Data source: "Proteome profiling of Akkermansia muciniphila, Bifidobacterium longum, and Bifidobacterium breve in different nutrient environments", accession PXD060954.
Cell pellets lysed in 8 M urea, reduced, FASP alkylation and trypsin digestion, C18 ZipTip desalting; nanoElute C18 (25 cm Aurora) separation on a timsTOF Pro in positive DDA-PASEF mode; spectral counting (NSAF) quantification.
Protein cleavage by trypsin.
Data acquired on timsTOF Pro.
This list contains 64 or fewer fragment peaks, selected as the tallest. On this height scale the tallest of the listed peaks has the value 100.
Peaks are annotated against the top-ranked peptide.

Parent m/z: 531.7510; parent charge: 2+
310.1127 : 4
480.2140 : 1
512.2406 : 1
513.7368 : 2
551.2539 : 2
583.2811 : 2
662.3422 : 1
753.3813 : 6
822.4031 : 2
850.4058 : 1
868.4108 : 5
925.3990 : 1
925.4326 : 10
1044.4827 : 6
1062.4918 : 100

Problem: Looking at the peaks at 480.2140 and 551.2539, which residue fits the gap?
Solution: The gap equals 71.0399 and corresponds to alanine (A), which has a residue mass of 71.0371.

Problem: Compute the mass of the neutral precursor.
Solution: The neutral mass is 1061.487 Da, from (m/z − 1.00728) × 2.

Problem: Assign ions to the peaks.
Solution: y_4 (512.2406), y_5 +A (583.2811), y_7 +GL (753.3813), y_8 +N(deam) (868.4108), y_9 +G (925.4326), b_3 +HGN(deam) (310.1127), b_5 +GL (480.2140), b_6 +A (551.2539), y_8-H2O (850.4058), prec (1062.4918)

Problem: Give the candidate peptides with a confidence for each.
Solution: HGN(deam)GLAYSSR
Match confidence: 0.99